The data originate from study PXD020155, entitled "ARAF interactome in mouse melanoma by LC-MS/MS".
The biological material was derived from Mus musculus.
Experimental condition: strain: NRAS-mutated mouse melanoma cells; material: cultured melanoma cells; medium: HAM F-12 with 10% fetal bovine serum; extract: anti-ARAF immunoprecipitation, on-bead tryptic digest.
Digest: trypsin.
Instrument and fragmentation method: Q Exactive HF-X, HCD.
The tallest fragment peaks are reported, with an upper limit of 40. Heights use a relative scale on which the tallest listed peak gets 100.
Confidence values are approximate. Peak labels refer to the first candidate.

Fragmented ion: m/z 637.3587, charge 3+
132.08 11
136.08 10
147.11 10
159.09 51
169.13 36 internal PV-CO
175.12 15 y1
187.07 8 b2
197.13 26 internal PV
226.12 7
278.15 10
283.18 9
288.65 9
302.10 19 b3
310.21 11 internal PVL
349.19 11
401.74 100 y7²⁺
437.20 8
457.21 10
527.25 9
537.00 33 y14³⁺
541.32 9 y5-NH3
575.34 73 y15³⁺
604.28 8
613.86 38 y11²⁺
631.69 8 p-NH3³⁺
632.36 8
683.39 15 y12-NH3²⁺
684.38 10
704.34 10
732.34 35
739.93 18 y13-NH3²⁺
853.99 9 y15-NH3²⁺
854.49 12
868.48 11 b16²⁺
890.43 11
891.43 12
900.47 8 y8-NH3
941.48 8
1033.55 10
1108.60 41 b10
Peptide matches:
1) ADDLLRPVLDMLRGVAR | 0.90
Monoisotopic mass: 1909.0568 Da; Precursor error: -1.3 ppm; Bonds covered: 5 of 16; From protein: A-kinase anchoring protein 17A (Akap17a, A0AAA9WW07); Taxon: Mus musculus; Measured neutral mass: 1909.054 Da
Likely co-fragmented peptide: GERNFQWPVLAFVIQHHDLEGLEIAMK, 5+, precursor 636.33. Ions: 147.11 is y1; 278.15 is y2; 349.19 is y3; 457.21 is b4; 604.28 is b5; 732.34 is b6